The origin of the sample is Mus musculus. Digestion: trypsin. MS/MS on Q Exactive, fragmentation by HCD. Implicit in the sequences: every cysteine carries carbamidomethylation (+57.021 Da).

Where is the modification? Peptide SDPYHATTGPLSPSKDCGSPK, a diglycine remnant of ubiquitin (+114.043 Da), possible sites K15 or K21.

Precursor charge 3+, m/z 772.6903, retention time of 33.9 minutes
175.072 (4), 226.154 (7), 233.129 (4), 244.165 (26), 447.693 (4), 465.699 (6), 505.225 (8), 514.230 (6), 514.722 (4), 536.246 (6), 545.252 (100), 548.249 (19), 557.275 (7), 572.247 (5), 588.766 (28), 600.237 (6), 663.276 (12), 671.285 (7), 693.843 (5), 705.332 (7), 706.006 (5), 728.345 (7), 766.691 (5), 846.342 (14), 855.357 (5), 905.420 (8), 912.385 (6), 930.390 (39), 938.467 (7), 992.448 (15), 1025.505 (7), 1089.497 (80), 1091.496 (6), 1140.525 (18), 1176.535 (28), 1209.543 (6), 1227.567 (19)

Ion evidence (y2 at 244.165, y5 at 548.249 and y6 at 663.276) fits K15, not K21. Answer: K15 (SDPYHATTGPLSPSK(+114.04)DCGSPK).

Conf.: confident
Interpreted peaks:
244.165: y2
548.249: y5
663.276: y6
905.420: y7
992.448: y8
1089.497: y9
545.252: y9++
1176.535: y10
588.766: y10++
693.843: y12++
705.332: y19+++
600.237: b5
671.285: b6
930.390: b9
465.699: b9++
514.230: b10++
1140.525: b11
1227.567: b12
226.154: y2-H2O
536.246: y9-H2O++
855.357: b8-H2O
912.385: b9-H2O
505.225: b10-H2O++
1209.543: b12-H2O
175.072: a2
572.247: a5
766.691: parent-H2O+++